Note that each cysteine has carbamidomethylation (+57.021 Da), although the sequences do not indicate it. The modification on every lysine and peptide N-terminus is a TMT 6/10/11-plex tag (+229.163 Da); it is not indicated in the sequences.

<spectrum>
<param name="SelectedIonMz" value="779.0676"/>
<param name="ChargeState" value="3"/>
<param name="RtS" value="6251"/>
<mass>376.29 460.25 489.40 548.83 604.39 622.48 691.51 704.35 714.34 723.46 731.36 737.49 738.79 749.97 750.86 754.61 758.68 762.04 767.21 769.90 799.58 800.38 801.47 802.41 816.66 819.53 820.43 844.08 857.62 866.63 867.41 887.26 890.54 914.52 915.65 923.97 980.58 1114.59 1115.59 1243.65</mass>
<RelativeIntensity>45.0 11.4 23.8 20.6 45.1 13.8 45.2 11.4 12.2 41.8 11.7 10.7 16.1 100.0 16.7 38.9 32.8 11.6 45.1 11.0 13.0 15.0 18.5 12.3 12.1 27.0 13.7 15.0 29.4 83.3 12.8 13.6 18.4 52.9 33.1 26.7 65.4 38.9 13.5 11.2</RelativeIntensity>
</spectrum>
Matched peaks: y1 +K 376.29, y2 +L 489.40, y3 +D 604.39, y4 +S 691.51, y5 +Q 819.53, y6 +A 890.54, b2 +TE 460.25, b6 914.52, b8 +SI 1114.59, b9 +E 1243.65, b9++ 622.48, b11++ +DS 723.46, b12++ +A 758.68, b14++ +QS 866.63, b15++ +D 923.97, b16++ +L 980.58, y5-H2O 801.47, y13-H2O++ 816.66, b8-H2O++ 548.83, b11-H2O++ 714.34, b12-H2O++ 749.97, b14-H2O++ 857.62, y5-H2O isotope 802.41, y5 isotope 820.43, b6 isotope 915.65, b8 isotope 1115.59
Possible identities:
  TEPEEVSIEDSAQSDLK - secure, 99%
Modifications: only the fixed ones
Elemental formula: C93[13C]8H165N21[15N]2O39
Calculated mass: 2334.1844 Da
Error: -1.5 ppm
Bonds covered: 10 of 16
Source protein: Gamma-interferon-inducible protein 16 (IFI16, Q16666)
Protein positions: 562-578
Neutral mass: 2334.181 Da

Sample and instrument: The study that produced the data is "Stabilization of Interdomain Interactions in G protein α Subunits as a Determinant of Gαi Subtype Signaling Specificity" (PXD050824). Taxon: Homo sapiens. Peptides were generated by digestion with trypsin. Fragmentation by CID; spectra measured on Orbitrap Fusion. Fragments were measured at unit resolution, so match them within 0.5 m/z.